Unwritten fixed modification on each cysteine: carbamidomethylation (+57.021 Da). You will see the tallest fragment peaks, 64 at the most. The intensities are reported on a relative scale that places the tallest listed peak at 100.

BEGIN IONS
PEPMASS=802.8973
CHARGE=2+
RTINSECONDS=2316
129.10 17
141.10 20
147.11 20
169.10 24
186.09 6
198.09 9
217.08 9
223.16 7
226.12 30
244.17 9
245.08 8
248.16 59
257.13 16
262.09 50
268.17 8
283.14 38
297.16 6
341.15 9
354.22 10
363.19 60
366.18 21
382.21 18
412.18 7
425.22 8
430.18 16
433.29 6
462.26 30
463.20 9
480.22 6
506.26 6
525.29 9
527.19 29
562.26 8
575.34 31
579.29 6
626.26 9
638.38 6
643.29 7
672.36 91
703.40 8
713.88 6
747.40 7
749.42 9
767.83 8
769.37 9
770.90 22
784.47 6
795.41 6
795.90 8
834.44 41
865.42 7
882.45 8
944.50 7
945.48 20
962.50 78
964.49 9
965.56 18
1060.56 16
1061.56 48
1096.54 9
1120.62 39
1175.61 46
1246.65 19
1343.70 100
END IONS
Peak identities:
mz,ion
129.10,y1-H2O
141.10,internal-PA-CO
147.11,y1
169.10,internal-PA
186.09,internal-AN
198.09,b3-CH4SO
217.08,internal-DT
248.16,y2
262.09,b3
283.14,internal-PAN
363.19,y3
366.18,b5-CH4SO
382.21,internal-PANV
430.18,b5
462.26,y4
480.22,b6-CH4SO
527.19,b6-NH3
575.34,y5
579.29,b7-CH4SO
626.26,b7-NH3
643.29,b7
672.36,y12^2
703.40,y6
770.90,precursor-CH4SO^2
834.44,y7
944.50,y8-H2O
945.48,y8-NH3
962.50,y8
1061.56,y9
1175.61,y10
1246.65,y11
1343.70,y12
Rank 1: GGM(ox)PANVQMQLVDTK
Confidence in the match: confident
Runners-up: n/a
Modifications: oxidation on M3 | Calculated mass: 1603.7698 Da | Intensity explained: 75% | Bonds covered: 12 of 14 | Source protein: CDC42 small effector protein 2 (CDC42SE2, Q9NRR3) | Protein positions: 68-82 | Protein's organism: Homo sapiens | Observed mass: 1603.780 Da

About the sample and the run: Sample from Homo sapiens. The fragmentation method was HCD.